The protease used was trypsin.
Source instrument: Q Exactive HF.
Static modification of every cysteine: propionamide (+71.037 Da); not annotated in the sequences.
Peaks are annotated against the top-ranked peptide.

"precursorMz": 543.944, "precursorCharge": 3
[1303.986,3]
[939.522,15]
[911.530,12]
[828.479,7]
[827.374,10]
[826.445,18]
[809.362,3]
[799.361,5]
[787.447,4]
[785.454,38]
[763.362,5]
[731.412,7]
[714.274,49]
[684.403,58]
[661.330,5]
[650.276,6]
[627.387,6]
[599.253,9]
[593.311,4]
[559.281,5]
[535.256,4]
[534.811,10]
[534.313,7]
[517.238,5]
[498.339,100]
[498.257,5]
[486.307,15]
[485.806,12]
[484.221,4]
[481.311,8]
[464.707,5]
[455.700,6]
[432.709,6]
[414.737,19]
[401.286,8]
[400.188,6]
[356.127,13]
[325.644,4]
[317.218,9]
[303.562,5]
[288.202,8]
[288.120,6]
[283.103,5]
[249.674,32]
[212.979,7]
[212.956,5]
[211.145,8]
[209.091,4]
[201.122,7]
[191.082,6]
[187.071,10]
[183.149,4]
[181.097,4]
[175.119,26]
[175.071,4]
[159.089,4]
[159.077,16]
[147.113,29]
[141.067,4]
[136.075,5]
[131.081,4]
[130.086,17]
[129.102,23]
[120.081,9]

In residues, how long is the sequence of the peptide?
It has 14 residues.

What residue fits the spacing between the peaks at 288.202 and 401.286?
The spacing comes out at 113.084. That corresponds to leucine or isoleucine (L/I), residue mass 113.084.

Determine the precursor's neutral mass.
1628.810 Da; that is (m/z − 1.00728) times 3.

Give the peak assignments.
  175.119 y1
  288.202 y2
  401.286 y3
  498.339 y4
  249.674 y4^2+
  627.387 y5
  684.403 y6
  785.454 y7
  481.311 y4-NH3
  209.091 b2-H2O
  356.127 b3-H2O
  484.221 b4-H2O
  599.253 b5-H2O
  714.274 b6-H2O
  464.707 b8-H2O^2+
  131.081 int. TG-CO
  141.067 int. TG-H2O
  159.077 int. TG
  183.149 int. PL-CO
  187.071 int. GE
  211.145 int. PL
  288.120 int. TGE

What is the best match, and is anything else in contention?
  EPM[+15.9949]KDDITGEPLIR (0.99)

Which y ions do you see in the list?
y1, y2, y3, y4, y5, y6 and y7.

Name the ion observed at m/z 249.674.
The peak at m/z 249.674 is y4^2+: the last 4 residues (PLIR), charge 2+.

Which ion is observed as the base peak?
Peak at m/z 498.339, assigned y4: the last 4 residues (PLIR), charge 1+.

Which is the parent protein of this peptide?
Adenylate kinase 2, mitochondrial (AK2, P08166), residues 163 to 176.